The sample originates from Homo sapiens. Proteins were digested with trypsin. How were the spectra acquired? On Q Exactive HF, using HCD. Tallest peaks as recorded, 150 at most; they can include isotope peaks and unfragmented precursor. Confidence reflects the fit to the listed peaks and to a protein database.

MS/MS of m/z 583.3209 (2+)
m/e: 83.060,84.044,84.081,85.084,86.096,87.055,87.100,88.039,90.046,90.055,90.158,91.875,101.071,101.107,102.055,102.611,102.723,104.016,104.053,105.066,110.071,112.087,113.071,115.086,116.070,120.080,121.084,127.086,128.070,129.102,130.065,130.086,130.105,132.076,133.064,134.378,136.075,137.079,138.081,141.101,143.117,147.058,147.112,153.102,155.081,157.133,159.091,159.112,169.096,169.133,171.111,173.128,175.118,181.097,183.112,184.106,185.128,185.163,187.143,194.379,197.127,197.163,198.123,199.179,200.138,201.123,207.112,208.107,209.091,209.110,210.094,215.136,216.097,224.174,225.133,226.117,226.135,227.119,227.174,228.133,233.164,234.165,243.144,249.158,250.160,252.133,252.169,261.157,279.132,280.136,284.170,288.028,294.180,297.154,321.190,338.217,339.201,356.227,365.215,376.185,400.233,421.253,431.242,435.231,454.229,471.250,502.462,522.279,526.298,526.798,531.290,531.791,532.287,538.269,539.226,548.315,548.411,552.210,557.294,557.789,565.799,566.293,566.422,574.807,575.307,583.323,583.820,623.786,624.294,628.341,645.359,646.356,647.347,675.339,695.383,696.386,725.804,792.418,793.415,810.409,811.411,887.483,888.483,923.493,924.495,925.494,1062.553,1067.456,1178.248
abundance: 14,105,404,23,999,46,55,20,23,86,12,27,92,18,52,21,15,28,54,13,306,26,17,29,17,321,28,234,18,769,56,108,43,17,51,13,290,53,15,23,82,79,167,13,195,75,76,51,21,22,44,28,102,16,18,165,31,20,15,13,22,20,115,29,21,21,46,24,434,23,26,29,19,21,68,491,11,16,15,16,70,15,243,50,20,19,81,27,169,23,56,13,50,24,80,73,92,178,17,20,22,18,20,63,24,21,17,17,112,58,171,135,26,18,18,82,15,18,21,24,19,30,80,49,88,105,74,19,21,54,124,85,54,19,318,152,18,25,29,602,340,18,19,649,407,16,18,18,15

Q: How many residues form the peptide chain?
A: The peptide is 9 residues long.

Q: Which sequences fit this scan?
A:
1. NKLDFLRPY	0.99

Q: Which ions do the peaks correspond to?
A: imm K-NH3 = 84.081 | imm K-NH3 M+1 = 85.084 | imm L/I = 86.096 | a1 = 87.055 | imm L/I M+1 = 87.100 | imm D = 88.039 | imm K = 101.107 | imm R-NH3 = 112.087 | imm F = 120.080 | imm F M+1 = 121.084 | imm Y = 136.075 | imm Y M+1 = 137.079 | imm Y M+2 = 138.081 | b2-H2O = 225.133 | b2-NH3 = 226.117 | b2-H2O M+1 = 226.135 | b2-NH3 M+1 = 227.119 | FL-CO internal = 233.164 | b2 = 243.144 | FL internal = 261.157 | y2 = 279.132 | y2 M+1 = 280.136 | b3-H2O = 338.217 | b3-NH3 = 339.201 | b3 = 356.227 | LDF internal = 376.185 | y3 = 435.231 | b4-NH3 = 454.229 | b4 = 471.250 | y8++ = 526.298 | y8++ M+1 = 526.798 | y4-NH3 = 531.290 | DFLR internal = 532.287 | y4 = 548.315 | precursor-NH3++ = 574.807 | y5 = 695.383 | y5 M+1 = 696.386 | y6 = 810.409 | y6 M+1 = 811.411 | y7 = 923.493 | y7 M+1 = 924.495 | y7 M+2 = 925.494

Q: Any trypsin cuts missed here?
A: 1 in total, after K2.

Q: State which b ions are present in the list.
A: b2, b3 and b4.